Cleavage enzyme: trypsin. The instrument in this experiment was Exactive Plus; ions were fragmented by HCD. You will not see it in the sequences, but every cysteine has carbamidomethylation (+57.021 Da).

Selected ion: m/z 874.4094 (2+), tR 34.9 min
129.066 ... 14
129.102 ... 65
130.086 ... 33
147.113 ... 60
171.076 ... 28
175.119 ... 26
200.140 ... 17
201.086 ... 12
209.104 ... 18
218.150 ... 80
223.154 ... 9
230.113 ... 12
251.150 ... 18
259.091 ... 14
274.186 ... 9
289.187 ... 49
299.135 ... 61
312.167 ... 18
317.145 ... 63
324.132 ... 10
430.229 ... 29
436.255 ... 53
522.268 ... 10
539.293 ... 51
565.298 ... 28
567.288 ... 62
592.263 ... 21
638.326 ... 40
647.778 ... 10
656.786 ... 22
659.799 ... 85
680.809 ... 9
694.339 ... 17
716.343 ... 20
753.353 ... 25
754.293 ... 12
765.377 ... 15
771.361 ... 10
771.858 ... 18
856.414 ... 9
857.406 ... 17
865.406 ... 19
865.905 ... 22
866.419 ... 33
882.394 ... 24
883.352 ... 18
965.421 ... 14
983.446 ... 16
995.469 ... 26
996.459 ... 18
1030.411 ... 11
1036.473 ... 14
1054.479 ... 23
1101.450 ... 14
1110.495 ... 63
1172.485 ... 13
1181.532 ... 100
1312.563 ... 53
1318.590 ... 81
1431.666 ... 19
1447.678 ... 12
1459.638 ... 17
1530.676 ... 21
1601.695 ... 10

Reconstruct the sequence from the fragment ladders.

Taking the precursor at m/z 874.4094 with its charge of 2+, we get a neutral mass of 1746.804 Da.

y series, reading in from the C-terminus, initial value water plus a proton (19.018):
y1 147.113: +128.095 = K
y2 218.150: +71.037 = A
y3 289.187: +71.037 = A
y4 436.255: +147.068 = F
y5 565.298: +129.043 = E
y6 694.339: +129.041 = E
y7 765.377: +71.038 = A
y8 866.419: +101.042 = T
y9 995.469: +129.050 = E
y10 1110.495: +115.026 = D
y11 1181.532: +71.037 = A
y12 1318.590: +137.058 = H
y13 1431.666: +113.076 = L/I
Remainder from the last y ion to MH+: 316.15 = a gap that fits C(+57.02) + R (order open)

b ladder, read from the N-terminal end, beginning with a proton (1.007):
b(n) 317.145: +316.138 = a gap that fits C(+57.02) + R (order open)
b(n) 430.229: +113.084 = L/I
b(n) 567.288: +137.059 = H
b(n) 638.326: +71.038 = A
b(n) 753.353: +115.027 = D
b(n) 882.394: +129.041 = E
b(n) 983.446: +101.052 = T
b(n) 1054.479: +71.033 = A
b(n) 1312.563: +258.084 = a mass that would fit E + E
b(n) 1459.638: +147.075 = F
b(n) 1530.676: +71.038 = A
b(n) 1601.695: +71.019 = A
Final b -> MH+ less water: 128.11 = K

Putting the steps together: [gap 316.138]LHADETAEEFAAK. This is not a full sequence. Leu and Ile weigh the same, so both are written L.

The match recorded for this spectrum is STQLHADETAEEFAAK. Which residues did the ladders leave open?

- STQ: calculated 316.138, observed 316.138
The peptide's calculated mass is 1746.806 Da.

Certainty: near certain
What each peak is:
129.102,y1-H2O
130.086,y1-NH3
147.113,y1
171.076,b2-H2O
200.140,y2-H2O
201.086,internal-AE
209.104,internal-HA
218.150,y2
223.154,internal-LH-CO
230.113,internal-TQ
251.150,internal-LH
259.091,internal-EE
289.187,y3
299.135,b3-H2O
317.145,b3
324.132,internal-HAD
430.229,b4
436.255,y4
539.293,a5
565.298,y5
567.288,b5
592.263,b11(2+)
638.326,b6
647.778,b12-H2O(2+)
656.786,b12(2+)
659.799,y12(2+)
694.339,y6
716.343,y13(2+)
753.353,b7
765.377,y7
771.361,y14-H2O(2+)
771.858,y14-NH3(2+)
865.406,precursor-H2O(2+)
865.905,precursor-H2O(2+) iso1
866.419,y8
882.394,b8
983.446,b9
995.469,y9
1036.473,b10-H2O
1054.479,b10
1110.495,y10
1181.532,y11
1312.563,b12
1318.590,y12
1431.666,y13
1459.638,b13
1530.676,b14
1601.695,b15